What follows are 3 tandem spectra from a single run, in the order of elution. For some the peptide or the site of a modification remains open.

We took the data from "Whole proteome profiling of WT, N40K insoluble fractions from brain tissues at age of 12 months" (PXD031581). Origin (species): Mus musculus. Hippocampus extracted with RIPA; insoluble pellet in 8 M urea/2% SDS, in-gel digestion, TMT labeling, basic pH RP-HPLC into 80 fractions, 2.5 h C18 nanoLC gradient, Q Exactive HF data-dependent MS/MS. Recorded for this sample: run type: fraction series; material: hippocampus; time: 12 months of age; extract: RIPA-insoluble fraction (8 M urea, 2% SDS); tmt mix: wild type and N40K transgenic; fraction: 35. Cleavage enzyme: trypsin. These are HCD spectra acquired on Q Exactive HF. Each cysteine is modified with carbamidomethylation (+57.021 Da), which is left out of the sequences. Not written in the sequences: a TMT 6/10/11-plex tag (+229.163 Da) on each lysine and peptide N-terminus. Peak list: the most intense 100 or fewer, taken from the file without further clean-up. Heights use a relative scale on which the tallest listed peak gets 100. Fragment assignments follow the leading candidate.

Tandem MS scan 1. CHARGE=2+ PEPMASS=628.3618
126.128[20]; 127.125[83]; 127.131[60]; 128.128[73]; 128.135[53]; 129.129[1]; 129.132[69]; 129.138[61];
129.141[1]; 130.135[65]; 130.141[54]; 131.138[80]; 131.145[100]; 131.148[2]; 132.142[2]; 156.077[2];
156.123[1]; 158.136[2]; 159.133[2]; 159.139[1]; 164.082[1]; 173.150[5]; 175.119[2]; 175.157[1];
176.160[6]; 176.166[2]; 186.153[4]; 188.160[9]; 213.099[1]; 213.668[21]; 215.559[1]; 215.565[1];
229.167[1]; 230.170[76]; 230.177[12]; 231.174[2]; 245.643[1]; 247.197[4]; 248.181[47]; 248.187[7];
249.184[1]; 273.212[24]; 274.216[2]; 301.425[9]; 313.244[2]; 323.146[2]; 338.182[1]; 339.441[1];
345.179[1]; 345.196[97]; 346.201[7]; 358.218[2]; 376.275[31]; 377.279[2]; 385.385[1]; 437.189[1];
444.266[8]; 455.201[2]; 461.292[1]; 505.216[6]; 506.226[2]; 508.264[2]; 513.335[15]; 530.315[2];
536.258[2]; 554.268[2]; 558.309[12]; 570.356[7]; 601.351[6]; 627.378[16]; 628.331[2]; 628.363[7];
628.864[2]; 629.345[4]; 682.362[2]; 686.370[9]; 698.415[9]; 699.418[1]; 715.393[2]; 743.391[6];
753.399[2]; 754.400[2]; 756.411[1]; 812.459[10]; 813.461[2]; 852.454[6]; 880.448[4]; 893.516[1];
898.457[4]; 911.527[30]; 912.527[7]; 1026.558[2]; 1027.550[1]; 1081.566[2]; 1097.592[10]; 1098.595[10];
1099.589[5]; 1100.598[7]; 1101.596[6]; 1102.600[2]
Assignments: 376.28 y(1), 513.34 y(2), 570.36 y(3), 698.42 y(5), 812.46 y(6), 911.53 y(7), 345.20 b(1), 444.27 b(2), 558.31 b(3), 686.37 b(5), 743.39 b(6), 880.45 b(7), 530.32 a(3), 715.39 a(6), 852.45 a(7), 628.36 precursor(2+), 323.15 int AGGH, 230.17 cleaved tag, 126.13 reporter, 127.13 reporter, 127.13 reporter, 128.13 reporter, 128.14 reporter, 129.13 reporter, 129.13 reporter, 129.14 reporter, 129.14 reporter, 130.14 reporter, 130.14 reporter, 131.14 reporter, 131.15 reporter, 131.15 reporter, 132.14 reporter 13C, 231.17 cleaved tag 13C, 346.20 b(1) 13C, 377.28 y(1) 13C, 628.86 precursor(2+) 13C, 699.42 y(5) 13C, 813.46 y(6) 13C, 912.53 y(7) 13C
Best candidate: N(deam)VNAGGHK
P(correct): 99%
Precursor error: +0.3 ppm; Backbone bonds with an ion: 6 of 7; Stretches of unproven order: A4-G5

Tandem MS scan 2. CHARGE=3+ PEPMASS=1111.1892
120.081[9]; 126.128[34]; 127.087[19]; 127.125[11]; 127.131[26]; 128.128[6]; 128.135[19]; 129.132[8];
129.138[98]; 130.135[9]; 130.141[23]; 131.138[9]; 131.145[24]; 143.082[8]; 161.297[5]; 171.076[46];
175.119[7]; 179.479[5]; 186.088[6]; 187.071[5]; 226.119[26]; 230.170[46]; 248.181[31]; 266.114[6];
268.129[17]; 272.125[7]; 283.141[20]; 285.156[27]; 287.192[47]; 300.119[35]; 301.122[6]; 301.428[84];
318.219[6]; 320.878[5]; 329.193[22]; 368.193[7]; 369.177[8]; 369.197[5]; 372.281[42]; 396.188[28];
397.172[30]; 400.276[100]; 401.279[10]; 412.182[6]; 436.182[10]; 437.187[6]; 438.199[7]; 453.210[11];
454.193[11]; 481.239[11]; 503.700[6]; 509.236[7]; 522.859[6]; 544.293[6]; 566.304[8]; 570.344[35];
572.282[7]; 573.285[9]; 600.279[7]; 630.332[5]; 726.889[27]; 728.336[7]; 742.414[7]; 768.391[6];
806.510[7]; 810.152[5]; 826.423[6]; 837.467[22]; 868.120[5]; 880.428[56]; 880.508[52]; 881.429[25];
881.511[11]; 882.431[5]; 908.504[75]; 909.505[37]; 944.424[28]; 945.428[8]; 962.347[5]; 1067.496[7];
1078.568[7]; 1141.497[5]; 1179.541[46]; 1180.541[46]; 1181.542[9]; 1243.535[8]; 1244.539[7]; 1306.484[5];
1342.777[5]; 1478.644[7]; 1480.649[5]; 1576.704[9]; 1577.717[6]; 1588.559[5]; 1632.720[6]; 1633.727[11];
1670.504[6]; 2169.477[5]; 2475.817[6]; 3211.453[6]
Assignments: 175.12 y(1), 329.19 y(3), 573.29 y(5), 944.42 y(10), 1243.54 y(13), 287.19 b(1), 400.28 b(2), 570.34 b(4), 837.47 b(7), 908.50 b(8), 1078.57 b(10), 566.30 y(6)-64, 880.43 y(10)-64, 1179.54 y(13)-64, 372.28 a(2), 880.51 a(8), 268.13 int P(ox)GP, 283.14 int QGP, 300.12 int GEP(ox), 397.17 int PGEP(ox), 412.18 int P(ox)GP(ox)Q, 438.20 int P(ox)GPP(ox)G, 454.19 int PGEP(ox)G, 509.24 int P(ox)GPP(ox)GA, 120.08 Imm-F, 230.17 cleaved tag, 126.13 reporter, 127.13 reporter, 127.13 reporter, 128.13 reporter, 128.14 reporter, 129.13 reporter, 129.14 reporter, 130.14 reporter, 130.14 reporter, 131.14 reporter, 131.15 reporter, 301.12 int GEP(ox) 13C, 401.28 b(2) 13C, 881.43 y(10)-64 13C, 881.51 a(8) 13C, 882.43 y(10)-64 13C2, 909.51 b(8) 13C, 945.43 y(10) 13C, 1180.54 y(13)-64 13C, 1181.54 y(13)-64 13C2, 1244.54 y(13) 13C
Best candidate: GLP(ox)GPP(ox)GAP(ox)GP(ox)QGFQGPPGEP(ox)GEP(ox)GGSGPM(ox)GPR
P(correct): 25%
Other contenders: GLP(ox)GP(ox)PGAP(ox)GPQGFQGPP(ox)GEP(ox)GEP(ox)GGSGPM(ox)GPR, probability 10%; none of these, probability 65%

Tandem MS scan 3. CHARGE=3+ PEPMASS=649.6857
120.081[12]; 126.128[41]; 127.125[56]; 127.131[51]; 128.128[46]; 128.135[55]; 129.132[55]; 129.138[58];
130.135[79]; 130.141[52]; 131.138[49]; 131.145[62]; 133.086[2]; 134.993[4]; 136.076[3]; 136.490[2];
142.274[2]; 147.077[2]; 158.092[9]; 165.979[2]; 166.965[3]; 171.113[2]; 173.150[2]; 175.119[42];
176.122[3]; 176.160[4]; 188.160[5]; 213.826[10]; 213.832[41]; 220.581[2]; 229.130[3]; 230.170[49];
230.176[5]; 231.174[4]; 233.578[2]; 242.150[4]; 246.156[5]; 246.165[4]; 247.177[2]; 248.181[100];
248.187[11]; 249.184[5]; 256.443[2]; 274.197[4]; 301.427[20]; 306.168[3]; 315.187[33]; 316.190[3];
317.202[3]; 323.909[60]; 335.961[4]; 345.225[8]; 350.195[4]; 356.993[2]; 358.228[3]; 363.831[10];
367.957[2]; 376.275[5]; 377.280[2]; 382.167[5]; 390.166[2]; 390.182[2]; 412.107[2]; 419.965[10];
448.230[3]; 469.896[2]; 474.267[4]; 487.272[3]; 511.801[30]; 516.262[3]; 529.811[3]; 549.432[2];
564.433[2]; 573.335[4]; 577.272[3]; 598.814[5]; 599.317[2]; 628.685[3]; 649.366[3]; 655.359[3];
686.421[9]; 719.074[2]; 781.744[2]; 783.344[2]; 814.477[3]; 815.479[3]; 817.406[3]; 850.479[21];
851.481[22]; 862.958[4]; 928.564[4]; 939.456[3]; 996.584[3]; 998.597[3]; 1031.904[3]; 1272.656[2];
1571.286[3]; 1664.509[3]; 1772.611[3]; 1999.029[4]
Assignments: 175.12 y(1), 246.16 y(2), 345.23 y(3), 474.27 y(4), 573.34 y(5), 686.42 y(6), 814.48 y(7), 998.60 y(9), 516.26 b(3), 158.09 y(1)-17, 229.13 y(2)-17, 230.17 cleaved tag, 126.13 reporter, 127.13 reporter, 127.13 reporter, 128.13 reporter, 128.14 reporter, 129.13 reporter, 129.14 reporter, 130.14 reporter, 130.14 reporter, 131.14 reporter, 131.15 reporter, 176.12 y(1) 13C, 231.17 cleaved tag 13C, 815.48 y(7) 13C
Best candidate: NGDREM(ox)ALQLVEVAR picked at isotope +1
P(correct): 90%
Backbone bonds with an ion: 9 of 14; Stretches of unproven order: N1-D3, R4-M6, A7-L8